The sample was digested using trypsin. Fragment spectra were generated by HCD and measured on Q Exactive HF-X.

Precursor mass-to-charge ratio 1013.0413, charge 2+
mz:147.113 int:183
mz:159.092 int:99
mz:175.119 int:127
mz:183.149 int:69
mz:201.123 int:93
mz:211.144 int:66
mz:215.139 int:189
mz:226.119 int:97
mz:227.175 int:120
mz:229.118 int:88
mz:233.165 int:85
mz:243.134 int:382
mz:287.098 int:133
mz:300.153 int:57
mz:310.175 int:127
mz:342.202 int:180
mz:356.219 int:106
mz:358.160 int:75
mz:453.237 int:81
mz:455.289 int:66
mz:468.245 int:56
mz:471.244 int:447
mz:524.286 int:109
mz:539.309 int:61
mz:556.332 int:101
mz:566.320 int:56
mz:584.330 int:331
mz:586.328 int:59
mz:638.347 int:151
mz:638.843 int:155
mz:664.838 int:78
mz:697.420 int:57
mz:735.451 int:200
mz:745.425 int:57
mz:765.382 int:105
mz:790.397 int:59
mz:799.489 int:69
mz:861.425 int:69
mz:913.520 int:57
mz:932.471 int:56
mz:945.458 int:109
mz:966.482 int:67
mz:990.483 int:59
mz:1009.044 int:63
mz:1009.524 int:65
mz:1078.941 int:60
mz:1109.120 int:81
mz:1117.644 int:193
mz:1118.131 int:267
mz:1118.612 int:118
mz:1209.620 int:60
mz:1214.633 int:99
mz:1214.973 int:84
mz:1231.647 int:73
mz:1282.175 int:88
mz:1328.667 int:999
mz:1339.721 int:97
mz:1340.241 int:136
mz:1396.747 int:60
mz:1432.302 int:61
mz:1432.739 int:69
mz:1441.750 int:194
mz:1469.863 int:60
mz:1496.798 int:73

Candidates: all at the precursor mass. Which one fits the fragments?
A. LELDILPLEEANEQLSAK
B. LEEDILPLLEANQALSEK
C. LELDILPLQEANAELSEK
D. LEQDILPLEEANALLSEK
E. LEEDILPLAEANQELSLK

C. Counting the matched b and y ions gives 9 for A, 2 for B, 12 for C, 2 for D and 2 for E.

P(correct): 0.99
Peak annotations:
* 147.113 = y1+
* 183.149 = LP-CO internal
* 201.123 = LS internal
* 211.144 = LP internal
* 215.139 = a2+
* 227.175 = IL internal
* 229.118 = LD internal
* 243.134 = b2+
* 342.202 = LDI internal
* 356.219 = b3+
* 358.160 = ELD internal
* 453.237 = b4-H2O+
* 455.289 = LDIL internal
* 468.245 = PLQE internal
* 471.244 = b4+
* 556.332 = a5+
* 566.320 = b5-H2O+
* 584.330 = b5+
* 664.838 = y12++
* 697.420 = b6+
* 790.397 = y7+
* 861.425 = y8+
* 990.483 = y9+
* 1328.667 = y12+
* 1441.750 = y13+